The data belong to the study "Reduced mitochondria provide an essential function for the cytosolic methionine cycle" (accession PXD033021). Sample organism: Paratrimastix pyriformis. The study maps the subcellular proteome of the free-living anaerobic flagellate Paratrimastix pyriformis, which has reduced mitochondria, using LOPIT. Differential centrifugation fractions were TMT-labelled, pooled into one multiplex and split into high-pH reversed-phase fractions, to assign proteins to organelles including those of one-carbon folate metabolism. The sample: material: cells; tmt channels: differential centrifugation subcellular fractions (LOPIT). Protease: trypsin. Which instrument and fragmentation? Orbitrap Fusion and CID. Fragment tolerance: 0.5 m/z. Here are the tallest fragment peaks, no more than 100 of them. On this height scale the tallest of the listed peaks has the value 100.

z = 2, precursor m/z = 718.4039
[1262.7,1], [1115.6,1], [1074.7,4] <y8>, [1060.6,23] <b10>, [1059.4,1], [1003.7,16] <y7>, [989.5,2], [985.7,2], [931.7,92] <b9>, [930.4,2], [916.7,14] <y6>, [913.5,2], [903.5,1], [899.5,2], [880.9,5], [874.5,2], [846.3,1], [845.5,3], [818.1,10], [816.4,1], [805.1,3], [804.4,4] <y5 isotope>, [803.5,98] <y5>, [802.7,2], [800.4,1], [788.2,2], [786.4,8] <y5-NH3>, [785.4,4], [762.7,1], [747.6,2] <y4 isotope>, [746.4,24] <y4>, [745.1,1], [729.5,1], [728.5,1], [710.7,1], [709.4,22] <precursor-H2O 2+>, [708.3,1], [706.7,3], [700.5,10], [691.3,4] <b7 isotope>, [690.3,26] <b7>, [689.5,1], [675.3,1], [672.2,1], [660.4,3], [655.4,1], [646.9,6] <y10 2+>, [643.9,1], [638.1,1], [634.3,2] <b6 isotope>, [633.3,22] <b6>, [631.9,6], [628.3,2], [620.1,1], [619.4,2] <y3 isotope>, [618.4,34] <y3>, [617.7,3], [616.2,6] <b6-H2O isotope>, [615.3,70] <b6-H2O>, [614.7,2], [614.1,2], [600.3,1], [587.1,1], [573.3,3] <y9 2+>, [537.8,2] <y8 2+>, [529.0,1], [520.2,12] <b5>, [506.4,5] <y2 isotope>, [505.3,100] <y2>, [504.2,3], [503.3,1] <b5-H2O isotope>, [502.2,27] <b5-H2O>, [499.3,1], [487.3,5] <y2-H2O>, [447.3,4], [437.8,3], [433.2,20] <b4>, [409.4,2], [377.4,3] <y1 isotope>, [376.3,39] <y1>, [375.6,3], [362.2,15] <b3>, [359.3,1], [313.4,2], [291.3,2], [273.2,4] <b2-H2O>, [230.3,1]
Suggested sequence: (ac)-TFAASLGQIEK(tmt)
Match confidence: almost certain, 99%
Could also be: n/a
Mods: acetylation on the N-terminus and a TMT 6/10/11-plex tag on K11 | Elemental formula: C62[13C]4H107N14[15N]O20 | Calculated monoisotopic mass: 1434.7921 Da | Precursor mass error: +0.8 ppm | Explained intensity: 86% | Bonds covered: 10 of 10 | Protein match: Methionyl-tRNA synthetase (PAPYR_8011, A0ABQ8UIQ8) | Species: Paratrimastix pyriformis | Measured neutral mass: 1434.793 Da | Order not shown by the fragments: none